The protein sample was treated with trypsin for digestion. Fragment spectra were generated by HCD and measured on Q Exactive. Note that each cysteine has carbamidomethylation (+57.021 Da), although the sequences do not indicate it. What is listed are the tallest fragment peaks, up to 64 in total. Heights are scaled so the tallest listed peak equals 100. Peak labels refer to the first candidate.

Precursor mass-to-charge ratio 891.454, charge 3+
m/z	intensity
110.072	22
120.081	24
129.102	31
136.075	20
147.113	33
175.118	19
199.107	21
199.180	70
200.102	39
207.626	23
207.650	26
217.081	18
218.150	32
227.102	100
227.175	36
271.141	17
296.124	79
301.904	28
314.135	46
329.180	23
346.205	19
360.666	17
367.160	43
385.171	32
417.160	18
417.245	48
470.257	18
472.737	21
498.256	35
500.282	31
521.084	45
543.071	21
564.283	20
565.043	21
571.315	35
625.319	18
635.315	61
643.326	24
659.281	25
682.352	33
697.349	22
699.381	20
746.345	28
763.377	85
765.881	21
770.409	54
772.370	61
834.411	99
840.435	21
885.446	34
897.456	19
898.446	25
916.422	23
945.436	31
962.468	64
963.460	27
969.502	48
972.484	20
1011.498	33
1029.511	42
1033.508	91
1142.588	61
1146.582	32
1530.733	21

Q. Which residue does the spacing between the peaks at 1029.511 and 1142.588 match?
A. The peaks are 113.077 apart, matching leucine or isoleucine (L/I) with residue mass 113.084.

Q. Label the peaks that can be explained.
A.
mz,ion
147.11,y1
218.15,y2
346.21,y3
417.25,y4
564.28,y5
635.32,y6
763.38,y7
834.41,y8
962.47,y9
1033.51,y10
1146.58,y11
1530.73,y15
765.88,y15^2
227.18,b2
643.33,b6
772.37,b7
885.45,b8
972.48,b9
1029.51,b10
1142.59,b11
129.10,y1-H2O
329.18,y3-NH3
500.28,y5-CH4SO
571.32,y6-CH4SO
746.35,y7-NH3
770.41,y8-CH4SO
945.44,y9-NH3
969.50,y10-CH4SO
625.32,b6-H2O
1011.50,b10-H2O
199.18,a2
199.11,PE-CO internal
200.10,AQ internal
217.08,TD internal
227.10,PE internal
271.14,AQA internal
296.12,PES-H2O internal
314.14,PES internal
385.17,PESA internal
417.16,TDEA internal
498.26,PESAL internal

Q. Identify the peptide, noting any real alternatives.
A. LITDEAELSGLPESALAQAQAM[+15.9949]AQAK - almost certain, 99%

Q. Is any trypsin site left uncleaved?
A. Zero.

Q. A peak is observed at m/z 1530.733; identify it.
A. At m/z 1530.733: y15, corresponding to the last 15 residues (PESALAQAQAMAQAK), charge 1+.

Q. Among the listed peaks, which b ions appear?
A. b2, b6, b7, b8, b9, b10 and b11.

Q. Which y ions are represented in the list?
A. y1, y2, y3, y4, y5, y6, y7, y8, y9, y10, y11 and y15.